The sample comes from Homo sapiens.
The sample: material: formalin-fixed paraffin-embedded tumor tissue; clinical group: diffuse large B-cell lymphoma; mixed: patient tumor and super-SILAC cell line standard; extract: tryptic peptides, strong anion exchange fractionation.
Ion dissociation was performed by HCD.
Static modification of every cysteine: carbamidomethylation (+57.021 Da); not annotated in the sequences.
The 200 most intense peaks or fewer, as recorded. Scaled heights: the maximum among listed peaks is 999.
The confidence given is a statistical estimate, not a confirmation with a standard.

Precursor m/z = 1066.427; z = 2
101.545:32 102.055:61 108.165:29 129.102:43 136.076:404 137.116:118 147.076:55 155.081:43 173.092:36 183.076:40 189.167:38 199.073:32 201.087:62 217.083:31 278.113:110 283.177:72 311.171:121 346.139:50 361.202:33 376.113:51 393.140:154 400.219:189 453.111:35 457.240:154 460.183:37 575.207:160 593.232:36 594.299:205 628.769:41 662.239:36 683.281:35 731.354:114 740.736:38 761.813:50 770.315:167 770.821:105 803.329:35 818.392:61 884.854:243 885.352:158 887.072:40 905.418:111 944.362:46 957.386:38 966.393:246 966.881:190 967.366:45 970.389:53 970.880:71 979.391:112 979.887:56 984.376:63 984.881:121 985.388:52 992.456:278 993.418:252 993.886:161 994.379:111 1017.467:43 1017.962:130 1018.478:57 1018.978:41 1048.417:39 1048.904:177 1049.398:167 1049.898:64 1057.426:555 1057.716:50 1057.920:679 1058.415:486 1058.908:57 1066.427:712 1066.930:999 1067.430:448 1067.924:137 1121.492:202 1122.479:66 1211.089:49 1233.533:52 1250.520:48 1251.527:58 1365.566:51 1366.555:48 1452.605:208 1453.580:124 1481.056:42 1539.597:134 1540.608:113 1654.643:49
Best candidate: EAYNDSSDEESSSHHGPGVQ, 99%
Modified residues: none; Formula: C85H122N26O39; Bond coverage: 16 of 19; Protein: DnaJ homolog subfamily A member 2 (DNAJA2, O60884); Protein's organism: Homo sapiens
Matched peaks: 102.055 is a1, 136.076 is Y immonium, 147.076 is y1, 155.081 is internal-GP, 173.092 is a2, 183.076 is b2-H2O, 199.073 is internal-ES-H2O, 201.087 is b2, 217.083 is internal-ES, 278.113 is internal-YN, 311.171 is internal-GPGV, 346.139 is b3-H2O, 393.140 is internal-YND, 400.219 is y4, 457.240 is y5, 460.183 is b4-H2O, 575.207 is b5-H2O, 594.299 is y6, 662.239 is b6-H2O, 683.281 is y13^2, 731.354 is y7, 761.813 is y15-NH3^2, 770.315 is y15^2, 770.821 is y15^2 M+1, 818.392 is y8, 884.854 is y17^2, 885.352 is y17^2 M+1, 905.418 is y9, 957.386 is y18-H2O^2, 966.393 is y18^2, 984.376 is b19-H2O^2, 984.881 is b19-NH3^2, 985.388 is b19-NH3^2 M+1, 992.456 is y10, 1057.426 is parent-H2O^2, 1057.920 is parent-H2O^2 M+1, 1058.415 is parent-H2O^2 M+2, 1058.908 is parent-H2O^2 M+3, 1066.427 is parent^2, 1066.930 is parent^2 M+1, 1067.430 is parent^2 M+2, 1067.924 is parent^2 M+3, 1121.492 is y11, 1233.533 is y12-NH3, 1250.520 is y12, 1251.527 is y12 M+1, 1365.566 is y13, 1452.605 is y14, 1654.643 is y16